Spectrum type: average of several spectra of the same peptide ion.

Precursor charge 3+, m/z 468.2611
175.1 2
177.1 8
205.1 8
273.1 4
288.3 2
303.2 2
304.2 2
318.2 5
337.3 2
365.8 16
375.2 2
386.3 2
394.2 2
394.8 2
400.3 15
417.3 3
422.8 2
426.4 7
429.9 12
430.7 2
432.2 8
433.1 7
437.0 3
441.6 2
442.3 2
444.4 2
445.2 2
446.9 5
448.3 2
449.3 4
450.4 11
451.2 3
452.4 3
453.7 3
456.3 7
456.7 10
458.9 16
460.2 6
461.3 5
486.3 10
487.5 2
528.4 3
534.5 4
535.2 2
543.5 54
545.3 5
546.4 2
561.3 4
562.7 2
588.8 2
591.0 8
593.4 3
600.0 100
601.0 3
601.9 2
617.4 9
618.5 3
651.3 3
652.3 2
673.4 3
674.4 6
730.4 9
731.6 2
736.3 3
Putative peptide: GFLNLKPSELER
Match probability: 99%
PTMs: none
Formula: C63H103N17O19
Matched intensity: 58%
Protein match: Nucleoporin nup184 (nup184, Q9P7M8)
Species: Schizosaccharomyces pombe
Order not fixed by the main ion series: G1-F2, P7-E9, L10-R12
Assigned peaks:
| m/z | ion |
|---|---|
| 177.1 | a2+ |
| 205.1 | b2+ |
| 318.2 | b3+ |
| 337.3 | b6++ |
| 365.8 | y6++ |
| 400.3 | y10+++ or y3-NH3+ |
| 417.3 | y3+ |
| 429.9 | y7++ |
| 432.2 | b4+ |
| 486.3 | y8++ |
| 543.5 | y9++ |
| 545.3 | b5+ |
| 546.4 | b5+ 13C |
| 600.0 | y10++ |
| 730.4 | y6+ |
| 731.6 | y6+ 13C |

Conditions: The sample under study is from Schizosaccharomyces pombe. Fragmentation mode: CID. The fragment scans are low resolution (about ±0.5 m/z).